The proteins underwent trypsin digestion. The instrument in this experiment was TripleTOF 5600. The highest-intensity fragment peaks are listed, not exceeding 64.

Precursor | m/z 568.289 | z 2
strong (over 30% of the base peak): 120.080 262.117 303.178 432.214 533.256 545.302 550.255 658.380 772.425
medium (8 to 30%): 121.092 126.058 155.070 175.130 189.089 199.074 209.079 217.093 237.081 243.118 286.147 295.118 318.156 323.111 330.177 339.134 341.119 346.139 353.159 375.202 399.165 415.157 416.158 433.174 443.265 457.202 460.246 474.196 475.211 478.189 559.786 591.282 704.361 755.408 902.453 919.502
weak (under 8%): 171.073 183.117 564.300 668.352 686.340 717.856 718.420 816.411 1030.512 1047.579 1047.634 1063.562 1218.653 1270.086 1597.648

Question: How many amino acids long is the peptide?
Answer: Peptide length = 9 residues.

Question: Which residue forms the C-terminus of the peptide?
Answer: Arginine [R].

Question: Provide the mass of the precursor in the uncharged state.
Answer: Neutral mass = 2 × (m/z − 1.00728) = 1134.563 Da.

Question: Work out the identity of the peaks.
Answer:
mz,ion
303.178,y2
432.214,y3
545.302,y4
658.380,y5
772.425,y6
919.502,y7
460.246,y7 2+
478.189,b4
591.282,b5
704.361,b6
286.147,y2-NH3
755.408,y6-NH3
902.453,y7-NH3
199.074,b2-H2O
346.139,b3-H2O
686.340,b6-H2O
189.089,a2
559.786,precursor-NH3 2+
262.117,internal FN
375.202,internal FNL
120.080,Imm-F

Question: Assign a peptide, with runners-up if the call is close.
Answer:
#1 DTFNLLEQR (0.99)

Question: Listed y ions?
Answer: y2, y3, y4, y5, y6 and y7.

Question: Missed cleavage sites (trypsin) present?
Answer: None present.

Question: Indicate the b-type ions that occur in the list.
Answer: b4, b5 and b6.

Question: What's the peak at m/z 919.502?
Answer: That peak, m/z 919.502, is y7: the last 7 residues (FNLLEQR), charge 1+.